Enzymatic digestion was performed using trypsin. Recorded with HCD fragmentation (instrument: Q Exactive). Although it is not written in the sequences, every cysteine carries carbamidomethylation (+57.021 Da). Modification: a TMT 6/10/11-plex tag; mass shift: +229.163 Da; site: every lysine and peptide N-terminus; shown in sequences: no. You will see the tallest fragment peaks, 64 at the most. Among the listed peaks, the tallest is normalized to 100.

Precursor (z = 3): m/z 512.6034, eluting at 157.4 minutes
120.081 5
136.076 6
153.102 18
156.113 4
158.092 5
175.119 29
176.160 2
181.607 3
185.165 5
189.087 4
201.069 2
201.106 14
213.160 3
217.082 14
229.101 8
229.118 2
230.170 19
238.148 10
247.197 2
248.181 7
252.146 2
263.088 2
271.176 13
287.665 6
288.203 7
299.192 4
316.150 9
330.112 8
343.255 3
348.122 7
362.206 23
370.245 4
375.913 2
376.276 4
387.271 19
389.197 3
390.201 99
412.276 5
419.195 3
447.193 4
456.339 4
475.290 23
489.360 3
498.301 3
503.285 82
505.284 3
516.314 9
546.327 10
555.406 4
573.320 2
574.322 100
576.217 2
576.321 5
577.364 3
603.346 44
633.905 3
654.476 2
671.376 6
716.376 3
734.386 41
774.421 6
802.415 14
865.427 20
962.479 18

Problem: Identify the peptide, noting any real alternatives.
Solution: CLAPMMSEVIR 99%

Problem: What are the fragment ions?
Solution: {"y1-NH3": 158.092, "y1": 175.119, "internal-VI-CO": 185.165, "internal-SE-CO": 189.087, "internal-PM-CO": 201.106, "internal-VI": 213.160, "internal-SE": 217.082, "internal-PM": 229.101, "internal-EV": 229.118, "tag ion": 230.170, "internal-MM": 263.088, "y2-NH3": 271.176, "y2": 288.203, "internal-SEV": 316.150, "internal-MSE-H2O": 330.112, "internal-MSE": 348.122, "a1": 362.206, "y3-NH3": 370.245, "y3": 387.271, "b1": 390.201, "internal-MSEV": 447.193, "a2": 475.290, "y4-H2O": 498.301, "b2": 503.285, "y4": 516.314, "a3": 546.327, "b3": 574.322, "internal-PMMSE": 576.217, "y5": 603.346, "b4": 671.376, "y6-H2O": 716.376, "y6": 734.386, "a5": 774.421, "b5": 802.415, "y7": 865.427, "y8": 962.479}